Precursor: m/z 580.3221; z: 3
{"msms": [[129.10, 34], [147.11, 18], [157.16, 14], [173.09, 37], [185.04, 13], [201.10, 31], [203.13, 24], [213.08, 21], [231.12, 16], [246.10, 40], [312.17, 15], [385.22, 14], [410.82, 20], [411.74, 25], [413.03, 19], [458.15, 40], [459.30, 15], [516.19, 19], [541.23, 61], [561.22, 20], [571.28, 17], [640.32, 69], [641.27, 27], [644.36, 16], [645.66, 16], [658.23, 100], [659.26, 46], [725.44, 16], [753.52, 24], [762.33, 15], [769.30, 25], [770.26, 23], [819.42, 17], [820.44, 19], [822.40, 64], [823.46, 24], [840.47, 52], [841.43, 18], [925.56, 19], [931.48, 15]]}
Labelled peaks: y(1) +K = 147.11; y(2) +V = 246.10; y(4) +PD = 458.15; y(5) +C = 561.22; y(6) +P = 658.23; y(15)^2+ = 820.44; b(3)^2+ +VRL = 185.04; b(6) +GDV = 640.32; b(7) +I = 753.52; b(8) +S = 840.47; y(7)-NH3 = 769.30; b(8)-H2O = 822.40; b(8)-H2O^2+ = 411.74; a(7) = 725.44; b(5) or b(10)^2+ = 541.23; y(4) iso1 = 459.30; y(6) iso1 = 659.26; b(8)-H2O iso1 = 823.46; b(8) iso1 = 841.43
Call: VRLGDVISIQPCPDVK
Chance of being right: 99%
Mods: none | Chemical formula: C76H131N21O23S | Calculated monoisotopic mass: 1737.9447 Da | Error: -0.2 ppm | Intensity explained: 62% | Backbone bonds with an ion: 10 of 15 | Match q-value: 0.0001 | Residues the ladder does not order: R2-L3, G4-V6, I9-Q10, P13-D14

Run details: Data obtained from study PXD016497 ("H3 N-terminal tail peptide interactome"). Sample origin: Xenopus laevis. Experimental condition: material: egg extract; extract: biotinylated H3.3 N-terminal tail peptide pull-down, streptavidin beads. Peptides were produced with trypsin as the protease. MS instrument: Orbitrap Fusion | fragmentation: HCD. Fragment tolerance: 0.5 m/z.